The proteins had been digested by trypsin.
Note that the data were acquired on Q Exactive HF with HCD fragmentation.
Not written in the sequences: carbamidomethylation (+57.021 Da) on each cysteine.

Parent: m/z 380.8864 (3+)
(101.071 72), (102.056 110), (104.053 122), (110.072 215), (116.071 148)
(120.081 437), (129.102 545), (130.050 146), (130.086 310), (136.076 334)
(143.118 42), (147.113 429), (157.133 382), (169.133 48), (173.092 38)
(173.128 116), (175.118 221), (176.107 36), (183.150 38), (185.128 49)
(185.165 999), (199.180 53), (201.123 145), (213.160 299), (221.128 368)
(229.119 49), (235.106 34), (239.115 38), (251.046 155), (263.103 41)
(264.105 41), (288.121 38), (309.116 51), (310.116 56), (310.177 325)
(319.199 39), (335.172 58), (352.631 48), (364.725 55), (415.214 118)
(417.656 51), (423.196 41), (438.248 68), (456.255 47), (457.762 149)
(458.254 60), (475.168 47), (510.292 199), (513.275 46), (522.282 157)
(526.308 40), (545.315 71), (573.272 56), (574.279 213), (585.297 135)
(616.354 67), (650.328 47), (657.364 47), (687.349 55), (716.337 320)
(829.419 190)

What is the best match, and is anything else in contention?
VIVLMEHTAK
Match probability: 99%
Competing matches: none

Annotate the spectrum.
102.056 = imm(E), 104.053 = imm(M), 110.072 = imm(H), 129.102 = y1-H2O, 130.086 = y1-NH3, 147.113 = y1, 185.165 = a2, 201.123 = y2-NH3, 213.160 = b2, 319.199 = y3, 415.214 = y7++, 438.248 = y4-H2O, 456.255 = y4, 585.297 = y5, 716.337 = y6, 829.419 = y7